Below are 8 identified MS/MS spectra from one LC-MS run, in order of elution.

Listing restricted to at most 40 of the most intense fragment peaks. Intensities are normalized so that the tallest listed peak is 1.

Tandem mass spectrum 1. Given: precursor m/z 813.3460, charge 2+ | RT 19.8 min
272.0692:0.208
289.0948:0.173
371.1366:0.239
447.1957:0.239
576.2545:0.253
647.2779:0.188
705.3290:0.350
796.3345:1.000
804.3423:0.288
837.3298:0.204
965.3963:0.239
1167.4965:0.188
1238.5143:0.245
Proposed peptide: QC(cam)VATTGADAC(cam)DTAGK
Chance of being right: 90%
Mods: carbamidomethylation on C2 and carbamidomethylation on C11
Elemental formula: C62H104N20O27S2
Cleavages seen: 5 of 15
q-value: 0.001
Protein match: Putative odorant binding protein 65 (OBP65, G8B1S0)
Protein positions: 93-108
Marked peaks:
272.0692:0.208 [b2-NH3+]
289.0948:0.173 [b2+]
371.1366:0.239 [b3-NH3+]
447.1957:0.239 [?]
576.2545:0.253 [?]
647.2779:0.188 [?]
705.3290:0.350 [?]
796.3345:1.000 [?]
804.3423:0.288 [precursor-H2O++]
837.3298:0.204 [y8+]
965.3963:0.239 [y10+]
1167.4965:0.188 [y12+]
1238.5143:0.245 [y13+]

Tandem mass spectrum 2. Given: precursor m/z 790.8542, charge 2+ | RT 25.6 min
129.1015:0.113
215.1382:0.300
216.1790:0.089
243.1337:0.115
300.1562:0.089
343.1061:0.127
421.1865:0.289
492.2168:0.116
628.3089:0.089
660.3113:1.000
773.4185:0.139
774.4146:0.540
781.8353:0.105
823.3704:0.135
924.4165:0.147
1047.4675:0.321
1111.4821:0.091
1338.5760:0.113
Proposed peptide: LEGGGGGETYPAAGC(cam)GK
Chance of being right: 90%
Mods: carbamidomethylation on C15
Elemental formula: C65H101N19O25S
Cleavages seen: 7 of 16
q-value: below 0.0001
Marked peaks:
129.1015:0.113 [y1-H2O+]
215.1382:0.300 [a2+]
216.1790:0.089 [?]
243.1337:0.115 [b2+]
300.1562:0.089 [b3+]
343.1061:0.127 [?]
421.1865:0.289 [y4+]
492.2168:0.116 [y5+]
628.3089:0.089 [?]
660.3113:1.000 [y7+]
773.4185:0.139 [?]
774.4146:0.540 [?]
781.8353:0.105 [precursor-H2O++]
823.3704:0.135 [y8+]
924.4165:0.147 [y9+]
1047.4675:0.321 [?]
1111.4821:0.091 [?]
1338.5760:0.113 [y15+]

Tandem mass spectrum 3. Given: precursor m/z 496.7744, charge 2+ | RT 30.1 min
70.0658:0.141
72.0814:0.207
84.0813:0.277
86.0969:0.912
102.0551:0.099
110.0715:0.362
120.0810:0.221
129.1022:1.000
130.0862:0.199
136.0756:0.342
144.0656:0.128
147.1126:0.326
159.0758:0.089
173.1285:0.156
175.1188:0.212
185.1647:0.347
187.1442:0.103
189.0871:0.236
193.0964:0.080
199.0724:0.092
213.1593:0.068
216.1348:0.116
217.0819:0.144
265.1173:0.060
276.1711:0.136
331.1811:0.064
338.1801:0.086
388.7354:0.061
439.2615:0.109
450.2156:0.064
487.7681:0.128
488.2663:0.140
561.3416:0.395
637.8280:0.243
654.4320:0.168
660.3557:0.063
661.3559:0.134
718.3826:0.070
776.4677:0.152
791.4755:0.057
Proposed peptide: DTSKPFGLK
Chance of being right: 99%
Mods: none
Elemental formula: C45H73N11O14
Cleavages seen: 4 of 8
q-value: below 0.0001
Protein match: Ran-GTPase activating protein 1 C-terminal domain-containing protein (100122043, A0A7M7HD47)
Protein positions: 179-187
Marked peaks:
70.0658:0.141 [imm. P]
72.0814:0.207 [?]
84.0813:0.277 [imm. K-NH3]
86.0969:0.912 [imm. L/I]
102.0551:0.099 [?]
110.0715:0.362 [?]
120.0810:0.221 [imm. F]
129.1022:1.000 [y1-H2O+]
130.0862:0.199 [y1-NH3+]
136.0756:0.342 [?]
144.0656:0.128 [?]
147.1126:0.326 [y1+]
159.0758:0.089 [?]
173.1285:0.156 [?]
175.1188:0.212 [?]
185.1647:0.347 [?]
187.1442:0.103 [?]
189.0871:0.236 [a2+]
193.0964:0.080 [?]
199.0724:0.092 [b2-H2O+]
213.1593:0.068 [?]
216.1348:0.116 [int(SK)]
217.0819:0.144 [b2+]
265.1173:0.060 [?]
276.1711:0.136 [?]
331.1811:0.064 [?]
338.1801:0.086 [?]
388.7354:0.061 [y7++]
439.2615:0.109 [y8++]
450.2156:0.064 [?]
487.7681:0.128 [precursor-H2O++]
488.2663:0.140 [precursor-NH3++]
561.3416:0.395 [y5+]
637.8280:0.243 [?]
654.4320:0.168 [?]
660.3557:0.063 [?]
661.3559:0.134 [?]
718.3826:0.070 [?]
776.4677:0.152 [y7+]
791.4755:0.057 [?]

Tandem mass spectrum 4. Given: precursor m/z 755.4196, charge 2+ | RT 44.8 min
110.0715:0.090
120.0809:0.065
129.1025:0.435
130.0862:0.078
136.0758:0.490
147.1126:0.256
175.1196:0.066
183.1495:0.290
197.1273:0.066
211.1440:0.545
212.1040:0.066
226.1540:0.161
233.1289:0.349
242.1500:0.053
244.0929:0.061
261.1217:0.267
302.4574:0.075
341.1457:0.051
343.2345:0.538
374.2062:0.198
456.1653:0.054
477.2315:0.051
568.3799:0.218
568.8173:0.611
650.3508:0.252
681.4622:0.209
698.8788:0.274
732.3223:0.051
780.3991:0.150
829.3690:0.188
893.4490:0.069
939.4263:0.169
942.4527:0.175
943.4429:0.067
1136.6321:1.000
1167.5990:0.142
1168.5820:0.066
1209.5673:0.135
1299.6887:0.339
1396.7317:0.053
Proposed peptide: IPYPNEDLPKPVK
Chance of being right: 99%
Mods: none
Elemental formula: C71H112N16O20
Cleavages seen: 7 of 12
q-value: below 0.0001
Protein match: Ubiquitin carboxyl-terminal hydrolase (100122689, A0A7M7TC85)
Protein positions: 123-135
Marked peaks:
110.0715:0.090 [?]
120.0809:0.065 [?]
129.1025:0.435 [y1-H2O+]
130.0862:0.078 [y1-NH3+]
136.0758:0.490 [imm. Y]
147.1126:0.256 [y1+]
175.1196:0.066 [?]
183.1495:0.290 [a2+]
197.1273:0.066 [int(PV)]
211.1440:0.545 [b2+]
212.1040:0.066 [int(PN)]
226.1540:0.161 [int(PK)]
233.1289:0.349 [int(PY-CO)]
242.1500:0.053 [?]
244.0929:0.061 [int(NE)]
261.1217:0.267 [int(PY)]
302.4574:0.075 [?]
341.1457:0.051 [int(PNE)]
343.2345:0.538 [y3+]
374.2062:0.198 [b3+]
456.1653:0.054 [?]
477.2315:0.051 [?]
568.3799:0.218 [y5+]
568.8173:0.611 [y10++]
650.3508:0.252 [y11++]
681.4622:0.209 [y6+]
698.8788:0.274 [y12++]
732.3223:0.051 [?]
780.3991:0.150 [?]
829.3690:0.188 [b7+]
893.4490:0.069 [?]
939.4263:0.169 [?]
942.4527:0.175 [b8+]
943.4429:0.067 [?]
1136.6321:1.000 [y10+]
1167.5990:0.142 [b10+]
1168.5820:0.066 [?]
1209.5673:0.135 [?]
1299.6887:0.339 [y11+]
1396.7317:0.053 [y12+]

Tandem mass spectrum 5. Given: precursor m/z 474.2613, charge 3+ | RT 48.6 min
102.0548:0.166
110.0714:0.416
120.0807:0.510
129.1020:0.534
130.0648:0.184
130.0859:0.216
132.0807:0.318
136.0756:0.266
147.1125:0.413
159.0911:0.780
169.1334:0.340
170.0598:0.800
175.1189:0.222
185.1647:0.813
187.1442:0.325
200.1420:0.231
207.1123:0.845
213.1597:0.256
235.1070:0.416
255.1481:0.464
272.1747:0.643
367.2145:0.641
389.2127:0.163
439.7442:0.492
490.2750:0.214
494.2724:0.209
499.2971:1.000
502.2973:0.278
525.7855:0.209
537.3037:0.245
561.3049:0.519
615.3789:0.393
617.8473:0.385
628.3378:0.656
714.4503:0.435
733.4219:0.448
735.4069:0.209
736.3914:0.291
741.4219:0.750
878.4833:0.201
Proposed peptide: WLAATHLEPVGAR
Chance of being right: 99%
Mods: none
Elemental formula: C65H101N19O17
Cleavages seen: 8 of 12
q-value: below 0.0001
Protein match: Aminopeptidase N (A0A7M7QIJ2)
Protein positions: 1039-1051
Marked peaks:
102.0548:0.166 [imm. E]
110.0714:0.416 [imm. H]
120.0807:0.510 [?]
129.1020:0.534 [?]
130.0648:0.184 [?]
130.0859:0.216 [?]
132.0807:0.318 [?]
136.0756:0.266 [?]
147.1125:0.413 [?]
159.0911:0.780 [imm. W]
169.1334:0.340 [?]
170.0598:0.800 [?]
175.1189:0.222 [y1+]
185.1647:0.813 [?]
187.1442:0.325 [?]
200.1420:0.231 [?]
207.1123:0.845 [?]
213.1597:0.256 [?]
235.1070:0.416 [?]
255.1481:0.464 [?]
272.1747:0.643 [a2+]
367.2145:0.641 [?]
389.2127:0.163 [?]
439.7442:0.492 [y8++]
490.2750:0.214 [?]
494.2724:0.209 [?]
499.2971:1.000 [y5+]
502.2973:0.278 [?]
525.7855:0.209 [y10++]
537.3037:0.245 [?]
561.3049:0.519 [y11++]
615.3789:0.393 [?]
617.8473:0.385 [y12++]
628.3378:0.656 [y6+]
714.4503:0.435 [?]
733.4219:0.448 [?]
735.4069:0.209 [?]
736.3914:0.291 [?]
741.4219:0.750 [y7+]
878.4833:0.201 [y8+]
Probable second peptide in the scan: SFVLINQK, charge 2, m/z 474.78; its peaks: y1+ 147.1125, b2+ 235.1070, y3+ 389.2127, y4+ 502.2973, y5+ 615.3789, y6+ 714.4503

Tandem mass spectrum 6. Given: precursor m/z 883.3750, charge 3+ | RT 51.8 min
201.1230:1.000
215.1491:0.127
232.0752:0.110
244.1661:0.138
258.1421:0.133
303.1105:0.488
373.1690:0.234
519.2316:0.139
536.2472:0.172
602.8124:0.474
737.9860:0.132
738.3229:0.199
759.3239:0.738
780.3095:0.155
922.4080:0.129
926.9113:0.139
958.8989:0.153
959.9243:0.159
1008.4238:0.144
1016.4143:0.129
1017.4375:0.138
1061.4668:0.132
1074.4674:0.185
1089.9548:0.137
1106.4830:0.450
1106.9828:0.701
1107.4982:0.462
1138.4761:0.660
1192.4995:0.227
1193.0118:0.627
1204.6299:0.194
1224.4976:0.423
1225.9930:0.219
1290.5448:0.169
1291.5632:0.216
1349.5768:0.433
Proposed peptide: TVGDPFDM(ox)NVEHGPQIDEDQM(ox)NK
Chance of being right: 90%
Mods: oxidation on M8 and oxidation on M21
Elemental formula: C109H166N30O43S2
Cleavages seen: 10 of 22
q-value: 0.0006
Protein match: Aldehyde dehydrogenase domain-containing protein (A0A7M7Q608)
Protein positions: 341-363
Marked peaks:
201.1230:1.000 [b2+]
215.1491:0.127 [?]
232.0752:0.110 [?]
244.1661:0.138 [?]
258.1421:0.133 [b3+]
303.1105:0.488 [?]
373.1690:0.234 [b4+]
519.2316:0.139 [?]
536.2472:0.172 [y4+]
602.8124:0.474 [?]
737.9860:0.132 [?]
738.3229:0.199 [?]
759.3239:0.738 [?]
780.3095:0.155 [y6+]
922.4080:0.129 [?]
926.9113:0.139 [?]
958.8989:0.153 [y16++]
959.9243:0.159 [?]
1008.4238:0.144 [y8+]
1016.4143:0.129 [y17++]
1017.4375:0.138 [?]
1061.4668:0.132 [?]
1074.4674:0.185 [b10-H2O+]
1089.9548:0.137 [y18++]
1106.4830:0.450 [y19-CH4SO++]
1106.9828:0.701 [y19-CH4SO++ isotope]
1107.4982:0.462 [?]
1138.4761:0.660 [y19++]
1192.4995:0.227 [y21-CH4SO++]
1193.0118:0.627 [?]
1204.6299:0.194 [?]
1224.4976:0.423 [y21++]
1225.9930:0.219 [?]
1290.5448:0.169 [y11+]
1291.5632:0.216 [?]
1349.5768:0.433 [?]

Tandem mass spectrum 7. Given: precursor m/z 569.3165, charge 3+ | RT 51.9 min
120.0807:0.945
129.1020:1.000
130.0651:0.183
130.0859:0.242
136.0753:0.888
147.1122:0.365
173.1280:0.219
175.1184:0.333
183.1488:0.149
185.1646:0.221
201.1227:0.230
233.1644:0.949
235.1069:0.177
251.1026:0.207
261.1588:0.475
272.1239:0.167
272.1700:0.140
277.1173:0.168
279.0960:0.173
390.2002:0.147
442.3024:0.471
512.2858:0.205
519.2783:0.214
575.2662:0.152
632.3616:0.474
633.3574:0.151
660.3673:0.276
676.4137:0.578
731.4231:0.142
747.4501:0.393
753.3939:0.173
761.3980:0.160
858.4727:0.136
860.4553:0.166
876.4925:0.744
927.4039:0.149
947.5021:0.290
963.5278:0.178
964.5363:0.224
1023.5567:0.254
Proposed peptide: FKDVGLVDTVIEKDK
Chance of being right: 90%
Mods: none
Elemental formula: C77H128N18O25
Cleavages seen: 6 of 14
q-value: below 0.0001
Protein match: serine--tRNA ligase (100114394, A0A7M7G4X7)
Protein positions: 27-41
Marked peaks:
120.0807:0.945 [imm. F]
129.1020:1.000 [y1-H2O+]
130.0651:0.183 [?]
130.0859:0.242 [y1-NH3+]
136.0753:0.888 [?]
147.1122:0.365 [y1+]
173.1280:0.219 [?]
175.1184:0.333 [?]
183.1488:0.149 [?]
185.1646:0.221 [?]
201.1227:0.230 [?]
233.1644:0.949 [?]
235.1069:0.177 [?]
251.1026:0.207 [?]
261.1588:0.475 [?]
272.1239:0.167 [int(DVG)]
272.1700:0.140 [?]
277.1173:0.168 [?]
279.0960:0.173 [?]
390.2002:0.147 [?]
442.3024:0.471 [?]
512.2858:0.205 [?]
519.2783:0.214 [y4+]
575.2662:0.152 [?]
632.3616:0.474 [y5+]
633.3574:0.151 [?]
660.3673:0.276 [b6+]
676.4137:0.578 [?]
731.4231:0.142 [y6+]
747.4501:0.393 [?]
753.3939:0.173 [?]
761.3980:0.160 [?]
858.4727:0.136 [?]
860.4553:0.166 [?]
876.4925:0.744 [?]
927.4039:0.149 [?]
947.5021:0.290 [y8+]
963.5278:0.178 [?]
964.5363:0.224 [?]
1023.5567:0.254 [?]

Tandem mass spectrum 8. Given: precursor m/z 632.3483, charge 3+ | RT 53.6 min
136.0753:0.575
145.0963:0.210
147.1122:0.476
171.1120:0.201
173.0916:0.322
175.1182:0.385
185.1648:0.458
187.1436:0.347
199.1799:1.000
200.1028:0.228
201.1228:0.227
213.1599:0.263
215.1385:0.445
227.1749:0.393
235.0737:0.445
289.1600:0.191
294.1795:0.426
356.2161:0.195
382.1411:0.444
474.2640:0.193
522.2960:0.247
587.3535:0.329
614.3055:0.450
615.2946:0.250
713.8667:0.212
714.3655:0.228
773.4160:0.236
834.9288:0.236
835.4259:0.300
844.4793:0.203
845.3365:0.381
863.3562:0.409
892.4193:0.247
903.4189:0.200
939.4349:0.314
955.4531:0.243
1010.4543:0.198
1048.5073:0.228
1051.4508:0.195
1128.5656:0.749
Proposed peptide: LLEIAQVPKEHVEDFK
Chance of being right: 90%
Mods: none
Elemental formula: C87H139N21O26
Cleavages seen: 7 of 15
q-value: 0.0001
Protein match: UTP--glucose-1-phosphate uridylyltransferase (100122586, A0A7M7GF71)
Protein positions: 306-321
Marked peaks:
136.0753:0.575 [?]
145.0963:0.210 [?]
147.1122:0.476 [y1+]
171.1120:0.201 [?]
173.0916:0.322 [?]
175.1182:0.385 [?]
185.1648:0.458 [?]
187.1436:0.347 [?]
199.1799:1.000 [a2+]
200.1028:0.228 [?]
201.1228:0.227 [?]
213.1599:0.263 [?]
215.1385:0.445 [?]
227.1749:0.393 [b2+]
235.0737:0.445 [?]
289.1600:0.191 [?]
294.1795:0.426 [y2+]
356.2161:0.195 [b3+]
382.1411:0.444 [?]
474.2640:0.193 [?]
522.2960:0.247 [?]
587.3535:0.329 [?]
614.3055:0.450 [?]
615.2946:0.250 [?]
713.8667:0.212 [y12++]
714.3655:0.228 [y12++ isotope]
773.4160:0.236 [?]
834.9288:0.236 [y14++]
835.4259:0.300 [y14++ isotope]
844.4793:0.203 [?]
845.3365:0.381 [?]
863.3562:0.409 [?]
892.4193:0.247 [?]
903.4189:0.200 [y7+]
939.4349:0.314 [?]
955.4531:0.243 [?]
1010.4543:0.198 [?]
1048.5073:0.228 [?]
1051.4508:0.195 [?]
1128.5656:0.749 [y9+]

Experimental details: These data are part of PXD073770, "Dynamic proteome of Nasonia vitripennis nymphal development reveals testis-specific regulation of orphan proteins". The material is from Nasonia vitripennis. Proteins were cut into peptides with trypsin. The experiment used Q Exactive HF as its mass spectrometer.